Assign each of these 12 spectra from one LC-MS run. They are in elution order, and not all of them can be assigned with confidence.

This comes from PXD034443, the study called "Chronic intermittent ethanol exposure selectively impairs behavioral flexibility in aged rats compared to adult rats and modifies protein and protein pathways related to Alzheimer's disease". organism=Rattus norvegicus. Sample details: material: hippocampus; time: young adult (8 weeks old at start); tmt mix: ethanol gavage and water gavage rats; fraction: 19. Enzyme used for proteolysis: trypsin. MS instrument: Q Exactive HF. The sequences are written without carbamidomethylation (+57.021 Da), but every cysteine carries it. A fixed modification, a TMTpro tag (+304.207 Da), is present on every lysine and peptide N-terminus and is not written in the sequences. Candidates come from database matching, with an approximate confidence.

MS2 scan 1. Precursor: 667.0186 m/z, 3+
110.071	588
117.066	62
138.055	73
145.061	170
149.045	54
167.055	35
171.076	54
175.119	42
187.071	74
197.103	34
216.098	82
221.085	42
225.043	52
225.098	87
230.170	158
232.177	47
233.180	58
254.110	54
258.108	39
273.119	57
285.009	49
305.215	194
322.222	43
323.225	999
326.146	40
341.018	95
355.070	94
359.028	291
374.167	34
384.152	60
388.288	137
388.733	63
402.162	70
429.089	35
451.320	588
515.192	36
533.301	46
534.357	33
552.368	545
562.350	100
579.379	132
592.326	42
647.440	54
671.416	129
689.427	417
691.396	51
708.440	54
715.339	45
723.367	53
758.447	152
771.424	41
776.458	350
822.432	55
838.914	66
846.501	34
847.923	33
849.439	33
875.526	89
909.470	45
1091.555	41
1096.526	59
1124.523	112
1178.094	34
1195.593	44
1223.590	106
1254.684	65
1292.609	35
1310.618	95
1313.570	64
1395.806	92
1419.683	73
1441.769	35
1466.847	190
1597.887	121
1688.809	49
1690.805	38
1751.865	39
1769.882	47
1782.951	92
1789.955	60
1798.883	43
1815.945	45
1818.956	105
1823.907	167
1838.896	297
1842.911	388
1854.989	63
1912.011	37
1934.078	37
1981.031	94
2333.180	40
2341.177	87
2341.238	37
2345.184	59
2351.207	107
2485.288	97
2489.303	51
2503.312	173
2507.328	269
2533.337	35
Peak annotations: 451.320 y1 +K, 552.368 y2 +T, 689.427 y3 +H, 776.458 y4 +S, 388.733 y4^2, 875.526 y5 +V, 1124.523 b9, 1223.590 b10 +V, 1310.618 b11 +S, 534.357 y2-H2O, 671.416 y3-H2O, 758.447 y4-H2O, 1292.609 b11-H2O, 715.339 b12-H2O^2, 1096.526 a9, 1195.593 a10, 258.108 int AGE, 326.146 int SHT, 110.071 Imm-H, 305.215 tag ion
Peptide call: SGAGEMASEVSHTK
Confidence: 90%

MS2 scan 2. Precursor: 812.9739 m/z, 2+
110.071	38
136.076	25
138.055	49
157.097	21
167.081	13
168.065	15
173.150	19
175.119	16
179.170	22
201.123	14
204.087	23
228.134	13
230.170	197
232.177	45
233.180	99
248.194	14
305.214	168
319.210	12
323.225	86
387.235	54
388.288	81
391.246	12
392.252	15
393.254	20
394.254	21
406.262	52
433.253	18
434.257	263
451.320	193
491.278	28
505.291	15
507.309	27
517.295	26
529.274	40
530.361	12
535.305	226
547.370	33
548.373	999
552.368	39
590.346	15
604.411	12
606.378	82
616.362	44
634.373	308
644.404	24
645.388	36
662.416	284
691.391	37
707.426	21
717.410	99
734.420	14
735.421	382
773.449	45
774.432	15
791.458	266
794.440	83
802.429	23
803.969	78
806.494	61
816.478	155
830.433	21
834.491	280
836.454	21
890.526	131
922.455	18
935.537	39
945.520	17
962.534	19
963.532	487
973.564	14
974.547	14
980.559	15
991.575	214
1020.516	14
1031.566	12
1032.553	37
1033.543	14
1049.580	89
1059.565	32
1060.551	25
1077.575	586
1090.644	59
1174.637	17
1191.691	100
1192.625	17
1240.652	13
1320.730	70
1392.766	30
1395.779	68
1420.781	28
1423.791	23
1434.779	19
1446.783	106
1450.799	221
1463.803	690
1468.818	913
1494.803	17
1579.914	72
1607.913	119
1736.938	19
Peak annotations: 451.320 y1 +K, 548.373 y2 +P, 662.416 y3 +N, 791.458 y4 +E, 890.526 y5 +V, 991.575 y6 +T, 1090.644 y7 +V, 1191.691 y8 +T, 434.257 b1 +E, 535.305 b2 +T, 634.373 b3 +V, 735.421 b4 +T, 834.491 b5 +V, 963.532 b6 +E, 1077.575 b7 +N, 1174.637 b8 +P, 530.361 y2-H2O, 644.404 y3-H2O, 645.388 y3-NH3, 773.449 y4-H2O, 774.432 y4-NH3, 973.564 y6-H2O, 974.547 y6-NH3, 517.295 b2-H2O, 616.362 b3-H2O, 717.410 b4-H2O, 816.478 b5-H2O, 945.520 b6-H2O, 1059.565 b7-H2O, 1060.551 b7-NH3, 406.262 a1, 507.309 a2, 606.378 a3, 707.426 a4, 806.494 a5, 935.537 a6, 1049.580 a7, 803.969 prec-H2O^2, 201.123 int TV, 305.214 tag ion
Peptide call: ETVTVENPK
Confidence: 99%

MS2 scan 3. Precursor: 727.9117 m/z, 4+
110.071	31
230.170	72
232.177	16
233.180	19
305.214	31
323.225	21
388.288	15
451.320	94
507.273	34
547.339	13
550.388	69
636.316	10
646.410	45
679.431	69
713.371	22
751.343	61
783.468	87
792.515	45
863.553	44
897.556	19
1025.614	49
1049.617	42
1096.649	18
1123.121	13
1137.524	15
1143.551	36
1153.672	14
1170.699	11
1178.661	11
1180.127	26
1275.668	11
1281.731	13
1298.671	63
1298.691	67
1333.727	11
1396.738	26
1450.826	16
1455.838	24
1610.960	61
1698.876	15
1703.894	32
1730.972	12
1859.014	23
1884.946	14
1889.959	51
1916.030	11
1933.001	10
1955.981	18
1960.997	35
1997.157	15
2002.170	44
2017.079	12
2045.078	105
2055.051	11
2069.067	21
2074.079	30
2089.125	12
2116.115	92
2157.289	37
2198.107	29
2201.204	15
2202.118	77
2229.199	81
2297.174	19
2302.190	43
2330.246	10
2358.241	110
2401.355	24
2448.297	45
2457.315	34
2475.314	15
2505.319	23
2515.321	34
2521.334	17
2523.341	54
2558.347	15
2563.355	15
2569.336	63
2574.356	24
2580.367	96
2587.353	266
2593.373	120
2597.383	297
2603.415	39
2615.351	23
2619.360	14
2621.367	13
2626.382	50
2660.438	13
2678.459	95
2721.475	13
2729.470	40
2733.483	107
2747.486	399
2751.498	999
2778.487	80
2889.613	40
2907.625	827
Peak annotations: 451.320 y1 +K, 550.388 y2 +V, 679.431 y3 +E, 792.515 y4 +L, 863.553 y5 +A, 1049.617 y7 +GE, 1178.661 y8 +E, 1610.960 y9 +K, 507.273 b2 +SD, 636.316 b3 +E, 751.343 b4 +D, 1298.671 b6 +KD, 1730.972 b7 +K, 1180.127 b13^2, 305.214 tag ion
Peptide call: SDEDKDKEGEALEVK
Confidence: 90%

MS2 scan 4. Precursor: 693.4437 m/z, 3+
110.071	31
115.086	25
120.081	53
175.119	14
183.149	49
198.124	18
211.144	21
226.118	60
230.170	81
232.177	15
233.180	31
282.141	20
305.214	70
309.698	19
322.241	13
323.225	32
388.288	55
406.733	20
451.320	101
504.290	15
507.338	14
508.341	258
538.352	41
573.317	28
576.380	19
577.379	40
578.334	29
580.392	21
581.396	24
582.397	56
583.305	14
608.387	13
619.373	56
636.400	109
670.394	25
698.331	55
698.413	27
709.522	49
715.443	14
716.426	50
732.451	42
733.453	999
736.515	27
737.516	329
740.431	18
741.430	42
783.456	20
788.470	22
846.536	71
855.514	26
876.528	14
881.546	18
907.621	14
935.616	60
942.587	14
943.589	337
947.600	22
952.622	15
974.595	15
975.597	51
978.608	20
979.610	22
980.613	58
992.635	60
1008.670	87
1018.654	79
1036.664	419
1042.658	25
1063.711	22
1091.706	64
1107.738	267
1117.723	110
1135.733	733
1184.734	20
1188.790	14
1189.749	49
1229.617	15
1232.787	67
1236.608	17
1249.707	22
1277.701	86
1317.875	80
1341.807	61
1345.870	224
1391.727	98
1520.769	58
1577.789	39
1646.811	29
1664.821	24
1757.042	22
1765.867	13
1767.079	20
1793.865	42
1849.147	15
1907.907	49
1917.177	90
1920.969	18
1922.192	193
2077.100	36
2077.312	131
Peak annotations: 451.320 y1 +K, 508.341 y2 +G, 636.400 y3 +Q, 733.453 y4 +P, 846.536 y5 +L, 943.589 y6 +P, 1042.658 y7 +V, 1341.807 y10 +PTT, 737.516 b1 +K, 935.616 b3 +PT, 1036.664 b4 +T, 1135.733 b5 +V, 1232.787 b6 +P, 1345.870 b7 +L, 619.373 y3-NH3, 715.443 y4-H2O, 716.426 y4-NH3, 1018.654 b4-H2O, 1117.723 b5-H2O, 608.387 b6-NH3^2, 709.522 a1, 907.621 a3, 1008.670 a4, 1107.738 a5, 1317.875 a7, 183.149 int PL-CO, 198.124 int PQ-CO, 211.144 int PL, 226.118 int PQ, 305.214 tag ion
Peptide call: KPTTVPLPQGK
Confidence: 99%

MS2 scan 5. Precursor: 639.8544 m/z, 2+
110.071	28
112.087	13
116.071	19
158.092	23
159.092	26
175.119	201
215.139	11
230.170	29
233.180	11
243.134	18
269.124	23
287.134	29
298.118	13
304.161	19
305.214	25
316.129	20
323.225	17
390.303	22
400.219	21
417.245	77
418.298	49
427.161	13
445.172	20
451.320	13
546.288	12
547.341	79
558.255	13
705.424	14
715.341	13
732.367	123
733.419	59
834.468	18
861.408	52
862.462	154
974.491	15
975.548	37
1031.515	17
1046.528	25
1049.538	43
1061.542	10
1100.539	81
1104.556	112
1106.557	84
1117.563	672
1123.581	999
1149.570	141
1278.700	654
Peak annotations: 175.119 y1 +R, 304.161 y2 +E, 417.245 y3 +L, 546.288 y4 +E, 732.367 y5 +W, 861.408 y6 +E, 418.298 b1 +I, 547.341 b2 +E, 733.419 b3 +W, 862.462 b4 +E, 975.548 b5 +L, 158.092 y1-NH3, 287.134 y2-NH3, 400.219 y3-NH3, 715.341 y5-NH3, 390.303 a1, 705.424 a3, 834.468 a4, 1278.700 prec, 427.161 int EWE-H2O, 445.172 int EWE, 558.255 int EWEL, 112.087 Imm-R-NH3, 159.092 Imm-W, 305.214 tag ion
Peptide call: IEWELER
Confidence: 99%

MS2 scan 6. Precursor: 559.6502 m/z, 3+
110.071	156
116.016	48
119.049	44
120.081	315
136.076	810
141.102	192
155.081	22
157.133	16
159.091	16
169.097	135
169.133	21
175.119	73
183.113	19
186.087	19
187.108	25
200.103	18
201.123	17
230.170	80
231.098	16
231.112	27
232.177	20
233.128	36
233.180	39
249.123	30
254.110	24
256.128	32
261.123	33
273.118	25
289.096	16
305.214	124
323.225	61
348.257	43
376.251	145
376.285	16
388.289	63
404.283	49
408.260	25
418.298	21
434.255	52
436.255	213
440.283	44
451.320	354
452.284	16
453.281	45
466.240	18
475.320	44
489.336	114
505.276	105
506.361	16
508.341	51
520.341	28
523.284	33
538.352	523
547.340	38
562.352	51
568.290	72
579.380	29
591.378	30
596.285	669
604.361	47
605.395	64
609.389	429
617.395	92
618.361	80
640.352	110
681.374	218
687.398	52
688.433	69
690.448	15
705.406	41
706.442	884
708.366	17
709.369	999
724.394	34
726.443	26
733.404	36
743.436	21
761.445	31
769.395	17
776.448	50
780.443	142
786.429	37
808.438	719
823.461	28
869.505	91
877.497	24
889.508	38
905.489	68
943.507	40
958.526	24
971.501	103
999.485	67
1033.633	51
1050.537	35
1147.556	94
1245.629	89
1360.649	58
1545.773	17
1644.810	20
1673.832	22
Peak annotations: 451.320 y1 +K, 538.352 y2 +S, 609.389 y3 +A, 706.442 y4 +P, 869.505 y5 +Y, 436.255 b1 +M, 596.285 b2 +C, 709.369 b3 +L, 808.438 b4 +V, 971.501 b5 +Y, 520.341 y2-H2O, 591.378 y3-H2O, 688.433 y4-H2O, 1050.537 b6-H2O, 408.260 a1, 568.290 a2, 681.374 a3, 780.443 a4, 943.507 a5, 141.102 int PA-CO, 169.097 int PA, 233.128 int YP-CO, 256.128 int PAS, 261.123 int YP, 136.076 Imm-Y, 305.214 tag ion
Peptide call: MCLVYPASK
Confidence: 99%
Probable co-eluting peptide: ALQSGQCAGAALDVFTEEPPRDR, 5+, precursor 559.28. Ions: 175.119 y1, 489.336 b2, 617.395 b3, 640.352 y5, 761.445 b5, 769.395 y6, 889.508 b6, 999.485 y8, 1245.629 y10, 1360.649 y11

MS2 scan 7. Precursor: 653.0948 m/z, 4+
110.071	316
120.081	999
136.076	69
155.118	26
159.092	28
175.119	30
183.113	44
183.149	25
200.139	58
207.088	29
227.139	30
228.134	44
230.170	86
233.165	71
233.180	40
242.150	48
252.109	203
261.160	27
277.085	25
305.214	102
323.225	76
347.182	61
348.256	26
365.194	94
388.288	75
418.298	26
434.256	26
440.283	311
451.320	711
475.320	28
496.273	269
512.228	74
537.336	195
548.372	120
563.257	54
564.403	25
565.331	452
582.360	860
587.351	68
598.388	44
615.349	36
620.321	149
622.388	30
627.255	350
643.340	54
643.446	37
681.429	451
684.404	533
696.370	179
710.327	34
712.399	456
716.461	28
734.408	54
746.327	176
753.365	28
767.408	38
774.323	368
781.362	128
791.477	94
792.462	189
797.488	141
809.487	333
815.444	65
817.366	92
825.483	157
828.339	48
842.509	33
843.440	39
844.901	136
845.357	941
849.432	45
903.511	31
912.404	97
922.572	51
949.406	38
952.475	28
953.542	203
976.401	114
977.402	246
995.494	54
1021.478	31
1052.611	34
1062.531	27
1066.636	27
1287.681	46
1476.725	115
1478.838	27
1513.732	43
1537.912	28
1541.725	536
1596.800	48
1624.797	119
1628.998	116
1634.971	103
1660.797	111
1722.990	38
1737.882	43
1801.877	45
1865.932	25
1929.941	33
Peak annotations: 451.320 y1 +K, 582.360 y2 +M, 681.429 y3 +V, 809.487 y4 +Q, 922.572 y5 +I, 1062.531 b6, 565.331 y2-NH3, 791.477 y4-H2O, 792.462 y4-NH3, 1052.611 y6-NH3, 1476.725 b10-CH4SO, 110.071 Imm-H, 120.081 Imm-F, 136.076 Imm-Y, 305.214 tag ion
Peptide call: HNIMDFAM(+15.99)PYFIQVMK
Confidence: 70%
Competing matches: HNIM(+15.99)DFAMPYFIQVMK (prob. 20%)
The site of the modification is ambiguous.

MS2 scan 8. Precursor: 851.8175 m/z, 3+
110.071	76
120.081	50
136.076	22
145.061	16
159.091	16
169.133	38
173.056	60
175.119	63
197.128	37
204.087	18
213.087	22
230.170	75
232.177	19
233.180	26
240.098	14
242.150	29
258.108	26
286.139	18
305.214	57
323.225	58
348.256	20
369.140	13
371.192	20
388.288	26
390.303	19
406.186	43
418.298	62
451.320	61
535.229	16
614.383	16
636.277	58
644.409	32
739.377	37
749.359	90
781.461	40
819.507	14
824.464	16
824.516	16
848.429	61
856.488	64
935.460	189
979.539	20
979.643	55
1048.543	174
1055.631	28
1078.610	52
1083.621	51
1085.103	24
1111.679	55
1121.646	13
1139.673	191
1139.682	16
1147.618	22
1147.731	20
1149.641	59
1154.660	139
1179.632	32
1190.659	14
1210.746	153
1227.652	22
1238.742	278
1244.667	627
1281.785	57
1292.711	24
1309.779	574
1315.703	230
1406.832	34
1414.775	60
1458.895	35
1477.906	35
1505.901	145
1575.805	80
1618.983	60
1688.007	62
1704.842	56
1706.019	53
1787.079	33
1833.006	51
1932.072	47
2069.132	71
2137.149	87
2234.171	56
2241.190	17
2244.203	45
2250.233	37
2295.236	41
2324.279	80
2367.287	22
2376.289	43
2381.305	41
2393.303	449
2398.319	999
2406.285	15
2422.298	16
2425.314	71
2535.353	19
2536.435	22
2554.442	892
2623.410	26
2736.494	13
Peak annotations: 175.119 y1 +R, 406.186 y3 +CA, 535.229 y4 +E, 636.277 y5 +T, 749.359 y6 +L, 848.429 y7 +V, 935.460 y8 +S, 1048.543 y9 +L, 1147.618 y10 +V, 1244.667 y11 +P, 1315.703 y12 +A, 1414.775 y13 +V, 418.298 b1 +L, 979.643 b3 +KE, 1139.673 b4 +C, 1238.742 b5 +V, 1309.779 b6 +A, 1406.832 b7 +P, 1505.901 b8 +V, 1618.983 b9 +L, 1706.019 b10 +S, 1688.007 b10-H2O, 1787.079 b11-H2O, 390.303 a1, 1111.679 a4, 1210.746 a5, 1281.785 a6, 1477.906 a8, 169.133 int PV-CO, 197.128 int PV, 305.214 tag ion
Peptide call: LKECVAPVLSVLTECAR
Confidence: 99%

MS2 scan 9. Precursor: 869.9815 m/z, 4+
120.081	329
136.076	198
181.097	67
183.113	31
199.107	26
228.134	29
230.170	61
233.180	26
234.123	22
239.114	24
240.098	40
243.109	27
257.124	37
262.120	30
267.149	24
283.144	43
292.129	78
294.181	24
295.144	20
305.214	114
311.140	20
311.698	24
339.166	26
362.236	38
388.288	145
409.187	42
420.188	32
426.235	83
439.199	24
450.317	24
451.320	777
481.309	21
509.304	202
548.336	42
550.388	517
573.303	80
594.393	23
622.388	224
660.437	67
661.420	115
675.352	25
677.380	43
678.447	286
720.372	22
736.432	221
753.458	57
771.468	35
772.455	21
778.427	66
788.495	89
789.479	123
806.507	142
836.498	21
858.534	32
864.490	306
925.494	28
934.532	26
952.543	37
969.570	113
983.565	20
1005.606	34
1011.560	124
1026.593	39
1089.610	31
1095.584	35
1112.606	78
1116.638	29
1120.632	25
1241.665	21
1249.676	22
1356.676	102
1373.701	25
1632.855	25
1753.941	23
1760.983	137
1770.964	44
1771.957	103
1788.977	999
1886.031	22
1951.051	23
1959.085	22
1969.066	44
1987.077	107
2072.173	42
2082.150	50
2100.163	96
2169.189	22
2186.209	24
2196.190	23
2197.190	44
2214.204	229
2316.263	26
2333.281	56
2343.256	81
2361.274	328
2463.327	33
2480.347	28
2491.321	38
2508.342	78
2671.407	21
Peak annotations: 451.320 y1 +K, 550.388 y2 +V, 678.447 y3 +Q, 806.507 y4 +Q, 969.570 y5 +Y, 1116.638 y6 +F, 362.236 b1 +G, 509.304 b2 +F, 622.388 b3 +L, 736.432 b4 +N, 864.490 b5 +Q, 1011.560 b6 +F, 1112.606 b7 +T, 1356.676 b9 +ED, 1788.977 b10 +K, 1886.031 b11 +P, 1987.077 b12 +T, 2100.163 b13 +L, 2214.204 b14 +N, 2361.274 b15 +F, 2508.342 b16 +F, 2671.407 b17 +Y, 660.437 y3-H2O, 661.420 y3-NH3, 788.495 y4-H2O, 789.479 y4-NH3, 952.543 y5-NH3, 1095.584 b7-NH3, 1770.964 b10-H2O, 1771.957 b10-NH3, 1969.066 b12-H2O, 2082.150 b13-H2O, 2196.190 b14-H2O, 2197.190 b14-NH3, 2343.256 b15-H2O, 2491.321 b16-NH3, 481.309 a2, 594.393 a3, 836.498 a5, 983.565 a6, 1760.983 a10, 1959.085 a12, 2072.173 a13, 2186.209 a14, 2333.281 a15, 2480.347 a16, 181.097 int PT-H2O, 199.107 int PT, 228.134 int LN, 234.123 int NF-CO, 243.109 int NQ, 257.124 int QQ, 262.120 int NF, 267.149 int FF-CO, 283.144 int FY-CO, 292.129 int YQ, 295.144 int FF, 311.140 int FY, 409.187 int NFF, 420.188 int YQQ, 426.235 int PTLN, 439.199 int FYQ, 548.336 int DK, 573.303 int PTLNF, 677.380 int EDK, 720.372 int PTLNFF, 778.427 int TEDK, 120.081 Imm-F, 136.076 Imm-Y, 305.214 tag ion
Peptide call: GFLNQFTEDKPTLNFFYQQVK
Confidence: 99%

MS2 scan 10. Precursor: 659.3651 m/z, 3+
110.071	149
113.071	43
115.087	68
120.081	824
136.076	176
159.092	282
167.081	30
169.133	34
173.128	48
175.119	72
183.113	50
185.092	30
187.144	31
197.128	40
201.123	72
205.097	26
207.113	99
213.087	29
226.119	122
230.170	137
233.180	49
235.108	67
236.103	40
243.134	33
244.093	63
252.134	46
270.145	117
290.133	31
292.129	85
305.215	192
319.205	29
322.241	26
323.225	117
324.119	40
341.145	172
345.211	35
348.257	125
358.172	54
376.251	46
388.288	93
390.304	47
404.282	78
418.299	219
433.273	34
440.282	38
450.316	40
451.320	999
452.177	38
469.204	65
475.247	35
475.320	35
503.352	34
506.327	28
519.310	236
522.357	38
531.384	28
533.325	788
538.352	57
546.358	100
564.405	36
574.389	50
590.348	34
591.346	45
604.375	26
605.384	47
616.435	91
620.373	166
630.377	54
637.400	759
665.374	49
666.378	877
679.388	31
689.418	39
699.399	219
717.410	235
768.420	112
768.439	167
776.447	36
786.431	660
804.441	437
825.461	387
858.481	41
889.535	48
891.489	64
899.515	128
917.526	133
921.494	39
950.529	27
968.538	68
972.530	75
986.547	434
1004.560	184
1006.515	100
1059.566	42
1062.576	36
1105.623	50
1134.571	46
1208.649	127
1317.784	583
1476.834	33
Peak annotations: 451.320 y1 +K, 637.400 y2 +W, 319.205 y2^2, 768.439 y3 +M, 825.461 y4 +G, 972.530 y5 +F, 1059.566 y6 +S, 418.299 b1 +I, 533.325 b2 +D, 630.377 b3 +P, 717.410 b4 +S, 804.441 b5 +S, 917.526 b6 +L, 1004.560 b7 +S, 1208.649 b9 +FG, 620.373 y2-NH3, 699.399 b4-H2O, 786.431 b5-H2O, 899.515 b6-H2O, 986.547 b7-H2O, 390.304 a1, 689.418 a4, 776.447 a5, 889.535 a6, 167.081 int PS-H2O, 173.128 int SL-CO, 183.113 int SL-H2O, 185.092 int PS, 201.123 int SL, 205.097 int FG, 207.113 int SF-CO, 213.087 int DP, 235.108 int SF, 292.129 int SFG, 120.081 Imm-F, 159.092 Imm-W, 305.215 tag ion
Peptide call: IDPSSLSFGMWK
Confidence: 99%

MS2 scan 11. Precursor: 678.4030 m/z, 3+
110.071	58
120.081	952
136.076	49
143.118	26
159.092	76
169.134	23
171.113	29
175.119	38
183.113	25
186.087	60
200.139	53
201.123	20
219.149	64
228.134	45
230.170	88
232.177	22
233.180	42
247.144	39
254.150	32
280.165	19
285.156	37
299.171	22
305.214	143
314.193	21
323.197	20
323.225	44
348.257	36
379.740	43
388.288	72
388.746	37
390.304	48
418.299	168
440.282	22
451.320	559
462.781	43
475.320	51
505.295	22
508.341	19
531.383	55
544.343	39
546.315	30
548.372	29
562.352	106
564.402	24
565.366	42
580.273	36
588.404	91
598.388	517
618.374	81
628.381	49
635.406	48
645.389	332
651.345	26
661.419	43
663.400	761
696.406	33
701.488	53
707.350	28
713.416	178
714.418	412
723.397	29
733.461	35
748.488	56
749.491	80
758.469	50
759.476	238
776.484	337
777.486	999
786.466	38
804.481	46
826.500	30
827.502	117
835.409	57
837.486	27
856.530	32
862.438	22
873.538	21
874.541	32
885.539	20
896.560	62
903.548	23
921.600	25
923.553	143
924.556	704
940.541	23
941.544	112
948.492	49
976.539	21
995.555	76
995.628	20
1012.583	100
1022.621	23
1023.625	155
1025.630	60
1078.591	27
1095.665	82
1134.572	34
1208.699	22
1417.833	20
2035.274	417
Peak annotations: 451.320 y1 +K, 598.388 y2 +F, 713.416 y3 +D, 826.500 y4 +L, 940.541 y5 +N, 418.299 b1 +L, 475.320 b2 +G, 562.352 b3 +S, 663.400 b4 +T, 776.484 b5 +I, 923.553 b6 +F, 1022.621 b7 +V, 544.343 b3-H2O, 645.389 b4-H2O, 758.469 b5-H2O, 390.304 a1, 635.406 a4, 748.488 a5, 143.118 int VA-CO, 171.113 int VA, 186.087 int AN, 200.139 int NL-CO, 219.149 int FV-CO, 228.134 int NL, 247.144 int FV, 285.156 int VAN, 299.171 int ANL, 120.081 Imm-F, 305.214 tag ion
Peptide call: LGSTIFVANLDFK
Confidence: 99%

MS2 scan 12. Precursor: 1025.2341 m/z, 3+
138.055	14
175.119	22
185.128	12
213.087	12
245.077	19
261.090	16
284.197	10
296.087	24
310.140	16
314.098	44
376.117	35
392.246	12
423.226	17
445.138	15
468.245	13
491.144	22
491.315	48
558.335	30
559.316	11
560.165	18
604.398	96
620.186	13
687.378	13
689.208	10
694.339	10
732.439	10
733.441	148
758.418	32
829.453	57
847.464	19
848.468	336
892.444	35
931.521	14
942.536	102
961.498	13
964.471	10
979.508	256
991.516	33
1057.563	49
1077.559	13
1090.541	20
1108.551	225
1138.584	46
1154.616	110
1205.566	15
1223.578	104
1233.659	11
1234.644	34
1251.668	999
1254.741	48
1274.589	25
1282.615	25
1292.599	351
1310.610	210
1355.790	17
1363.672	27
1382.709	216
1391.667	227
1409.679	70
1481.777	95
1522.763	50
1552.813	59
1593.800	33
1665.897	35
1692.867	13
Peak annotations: 175.119 y1 +R, 559.316 y5, 931.521 y9, 1254.741 y12 +PLL, 1355.790 y13 +T, 892.444 b5, 991.516 b6 +V, 1138.584 b7 +F
Peptide call: WDSAQVFPLEQLTPLLATSLPLSSR
Confidence: 75%
Competing matches: WDSAQVFLPEQLTPLLATSLPLSSR (prob. 15%)
These differ by one swap of neighbours.
Probable co-eluting peptide: SVLEDMEDSVLAVMPPDIAAEAQALR, 3+, precursor 1025.53. Ions: 491.315 b2, 558.335 y5, 604.398 b3, 687.378 y6, 733.441 b4, 758.418 y7, 829.453 y8, 848.468 b5, 942.536 y9, 979.508 b6, 1057.563 y10, 1108.551 b7, 1154.616 y11, 1223.578 b8, 1251.668 y12, 1310.610 b9, 1382.709 y13, 1409.679 b10, 1481.777 y14, 1522.763 b11, 1552.813 y15, 1593.800 b12, 1665.897 y16, 1692.867 b13